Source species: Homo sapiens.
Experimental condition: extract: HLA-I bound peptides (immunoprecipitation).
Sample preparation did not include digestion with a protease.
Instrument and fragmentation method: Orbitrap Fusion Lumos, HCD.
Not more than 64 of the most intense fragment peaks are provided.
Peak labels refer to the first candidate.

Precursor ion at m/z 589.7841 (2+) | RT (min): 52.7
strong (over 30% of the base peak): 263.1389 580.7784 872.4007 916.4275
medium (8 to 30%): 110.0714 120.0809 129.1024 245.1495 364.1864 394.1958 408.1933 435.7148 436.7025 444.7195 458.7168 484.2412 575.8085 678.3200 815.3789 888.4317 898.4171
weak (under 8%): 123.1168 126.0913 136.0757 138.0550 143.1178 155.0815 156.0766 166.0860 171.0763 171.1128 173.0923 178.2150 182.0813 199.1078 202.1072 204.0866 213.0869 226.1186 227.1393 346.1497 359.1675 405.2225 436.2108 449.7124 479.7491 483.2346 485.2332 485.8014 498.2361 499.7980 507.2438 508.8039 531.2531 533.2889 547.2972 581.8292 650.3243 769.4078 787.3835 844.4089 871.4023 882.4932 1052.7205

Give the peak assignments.
166.0860,y1+ +F
263.1389,y2+ +P
364.1864,y3+ +T
359.1675,b3+ +SDR
531.2531,b5+ +AT
678.3200,b6+ +F
815.3789,b7+ +H
408.1933,b7++
916.4275,b8+ +T
458.7168,b8++
507.2438,b9++ +P
483.2346,y4-H2O+
479.7491,y8-H2O++
898.4171,b8-H2O+
449.7124,b8-H2O++
498.2361,b9-H2O++
650.3243,a6+
787.3835,a7+
888.4317,a8+
580.7784,p-H2O++
155.0815,internal AT-H2O
171.1128,internal TP-CO
173.0923,internal AT
199.1078,internal TP
110.0714,imm H
120.0809,imm F

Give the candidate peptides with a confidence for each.
SDRATFHTPF (99%)

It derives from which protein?
Enoyl-CoA delta isomerase 2 (ECI2, O75521), residues 263 to 272.